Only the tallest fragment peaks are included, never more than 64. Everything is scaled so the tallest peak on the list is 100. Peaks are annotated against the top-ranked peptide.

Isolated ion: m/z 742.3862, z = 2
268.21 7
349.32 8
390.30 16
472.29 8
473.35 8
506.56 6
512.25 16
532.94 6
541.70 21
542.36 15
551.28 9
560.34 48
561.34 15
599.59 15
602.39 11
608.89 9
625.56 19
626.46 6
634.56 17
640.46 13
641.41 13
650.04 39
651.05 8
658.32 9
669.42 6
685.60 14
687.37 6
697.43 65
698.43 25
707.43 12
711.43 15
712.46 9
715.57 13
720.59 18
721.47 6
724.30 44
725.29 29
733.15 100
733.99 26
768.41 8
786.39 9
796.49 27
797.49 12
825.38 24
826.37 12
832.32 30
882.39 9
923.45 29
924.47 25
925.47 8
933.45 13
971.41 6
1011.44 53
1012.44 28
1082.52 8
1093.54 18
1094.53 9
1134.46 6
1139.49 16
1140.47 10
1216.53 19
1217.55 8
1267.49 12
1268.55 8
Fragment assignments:
  733.15 p-H2O(2+)
  1011.44 b8
  560.34 y5
  1012.44 b8 iso1
  825.38 b6
  1093.54 y9
  1139.49 b9
  561.34 y5 iso1
  542.36 y5-H2O
  685.60 y11(2+)
  826.37 b6 iso1
  1140.47 b9 iso1
  1094.53 y9 iso1
  473.35 y4
Candidate sequences:
1) NFEDRYVSKLGR, probability 95%
PTMs: none
Chemical formula: C65H102N20O20
Bond coverage: 6 of 11
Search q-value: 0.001

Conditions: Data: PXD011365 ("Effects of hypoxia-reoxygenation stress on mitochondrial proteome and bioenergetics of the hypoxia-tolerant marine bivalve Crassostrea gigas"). The specimen is from Magallana gigas. Experimental condition: material: gill mitochondria; extract: phosphoprotein-enriched mitochondrial proteins. For digestion, trypsin was used. Fragment masses are of low resolution, good to about 0.5 m/z.